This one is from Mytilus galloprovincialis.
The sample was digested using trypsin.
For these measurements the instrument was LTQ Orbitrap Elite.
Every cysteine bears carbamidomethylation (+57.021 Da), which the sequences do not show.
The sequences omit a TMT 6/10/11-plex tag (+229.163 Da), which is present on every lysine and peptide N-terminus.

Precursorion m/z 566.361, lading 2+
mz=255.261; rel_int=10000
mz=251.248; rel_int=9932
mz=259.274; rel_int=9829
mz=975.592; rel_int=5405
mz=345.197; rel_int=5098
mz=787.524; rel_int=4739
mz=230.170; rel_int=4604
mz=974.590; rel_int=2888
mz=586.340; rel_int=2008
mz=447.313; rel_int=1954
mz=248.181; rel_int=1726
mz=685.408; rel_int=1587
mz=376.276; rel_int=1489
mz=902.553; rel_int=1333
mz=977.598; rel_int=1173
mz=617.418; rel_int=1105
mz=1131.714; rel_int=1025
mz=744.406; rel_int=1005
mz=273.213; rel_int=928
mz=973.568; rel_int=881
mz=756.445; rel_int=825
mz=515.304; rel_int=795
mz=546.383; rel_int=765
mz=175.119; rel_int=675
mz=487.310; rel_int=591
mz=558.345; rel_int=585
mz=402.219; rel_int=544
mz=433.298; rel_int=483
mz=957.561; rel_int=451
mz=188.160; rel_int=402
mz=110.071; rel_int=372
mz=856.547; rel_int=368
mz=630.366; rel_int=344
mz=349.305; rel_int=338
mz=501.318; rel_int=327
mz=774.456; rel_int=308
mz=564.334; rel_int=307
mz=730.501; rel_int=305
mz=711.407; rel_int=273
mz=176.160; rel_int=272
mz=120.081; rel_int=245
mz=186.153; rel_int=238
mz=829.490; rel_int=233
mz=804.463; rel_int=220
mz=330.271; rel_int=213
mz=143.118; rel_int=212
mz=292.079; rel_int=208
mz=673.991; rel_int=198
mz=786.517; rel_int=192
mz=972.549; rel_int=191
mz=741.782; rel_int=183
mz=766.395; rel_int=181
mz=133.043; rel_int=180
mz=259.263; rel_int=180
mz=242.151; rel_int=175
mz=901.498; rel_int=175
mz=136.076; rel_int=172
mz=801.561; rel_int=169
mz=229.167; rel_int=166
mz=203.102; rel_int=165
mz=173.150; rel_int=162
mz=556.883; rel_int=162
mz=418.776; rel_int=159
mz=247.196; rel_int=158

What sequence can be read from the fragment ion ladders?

The precursor sits at m/z 566.361 with charge 2+, so the neutral mass is 1130.707 Da.

Reading from the C-terminal end, the y series starts at water plus a proton (19.018):
y1 376.276: +357.258 = K(+229.16)
y2 447.313: +71.037 = A
y3 546.383: +99.070 = V
y4 617.418: +71.035 = A
y5 730.501: +113.083 = L/I
y6 787.524: +57.023 = G
Taking the last y ion from MH+ leaves 344.19 = maybe D, after taking off the terminal +229.16

Here is the b series, read from the N-terminus and starting from a proton (1.007):
b1 345.197: +344.190 = maybe D, after taking off the terminal +229.16
b2 402.219: +57.022 = G
b3 515.304: +113.085 = L/I
b4 586.340: +71.036 = A
b5 685.408: +99.068 = V
b6 756.445: +71.037 = A
How far from the last b ion to MH+ minus water? 357.26 = K(+229.16)

These singly charged ions give only part of the sequence: [344.190]GLAVAK. Each L may be isoleucine.

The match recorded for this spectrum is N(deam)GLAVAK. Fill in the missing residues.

Gap 344.190 -> (tmt)-N(deam) (344.190)
Total: 1130.707 Da calculated, 1130.707 Da from the precursor.

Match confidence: very high
Assignments:
376.28: y1
447.31: y2
546.38: y3
617.42: y4
730.50: y5
787.52: y6
345.20: b1
402.22: b2
515.30: b3
586.34: b4
685.41: b5
756.45: b6
487.31: a3
558.35: a4
1131.71: precursor
242.15: internal-GLA
230.17: tag ion